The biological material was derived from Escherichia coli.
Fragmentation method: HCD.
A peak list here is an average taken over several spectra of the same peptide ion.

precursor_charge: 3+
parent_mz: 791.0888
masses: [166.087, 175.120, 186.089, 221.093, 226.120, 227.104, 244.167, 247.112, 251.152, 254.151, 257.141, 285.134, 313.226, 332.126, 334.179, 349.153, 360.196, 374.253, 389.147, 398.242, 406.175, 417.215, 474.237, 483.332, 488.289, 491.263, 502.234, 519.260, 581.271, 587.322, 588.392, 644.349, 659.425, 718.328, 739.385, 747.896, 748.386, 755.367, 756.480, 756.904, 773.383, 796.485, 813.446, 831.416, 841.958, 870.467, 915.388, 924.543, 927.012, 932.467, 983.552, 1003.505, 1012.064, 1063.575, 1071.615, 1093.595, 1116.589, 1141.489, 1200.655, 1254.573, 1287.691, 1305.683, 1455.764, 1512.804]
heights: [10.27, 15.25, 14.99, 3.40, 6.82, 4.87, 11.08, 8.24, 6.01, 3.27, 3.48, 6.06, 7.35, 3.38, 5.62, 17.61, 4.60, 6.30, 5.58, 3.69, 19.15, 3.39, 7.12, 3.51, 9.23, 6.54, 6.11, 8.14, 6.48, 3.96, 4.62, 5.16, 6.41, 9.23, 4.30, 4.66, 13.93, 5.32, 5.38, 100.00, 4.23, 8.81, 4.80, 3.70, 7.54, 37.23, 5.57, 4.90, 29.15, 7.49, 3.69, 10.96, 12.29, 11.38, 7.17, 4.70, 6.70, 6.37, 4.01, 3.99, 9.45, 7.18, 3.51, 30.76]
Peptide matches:
1) NAYGILGGIPQSEFQHATIAKR (confidence 99%)
Mods: none
Elemental formula: C106H167N31O31
Cleavages seen: 17 of 21
Organism: Escherichia coli
Residues whose order the peaks leave open: N1-A2, P10-Q11, T18-I19, A20-K21
Peak annotations:
756.904: y(13)^2+
870.467: y(16)^2+
1512.804: y(13)
927.012: y(17)^2+
406.175: b(4)
349.153: b(3)
175.120: y(1)
186.089: b(2)
748.386: y(13)-17^2+
1012.064: y(19)^2+
1287.691: y(11)
796.485: y(7)
519.260: b(5)
841.958: y(15)^2+
313.226: internal IAK
1071.615: y(9)
226.120: internal PQ
491.263: a(5)
659.425: y(6)
374.253: y(3)
502.234: b(5)-17
334.179: internal YGI
389.147: b(4)-17
644.349: y(11)^2+
924.543: y(8)
813.446: y(14)^2+
1093.595: y(20)^2+
747.896: y(13)-18^2+
588.392: y(5)
1200.655: y(10)
983.552: y(18)^2+
221.093: internal YG
332.126: b(3)-17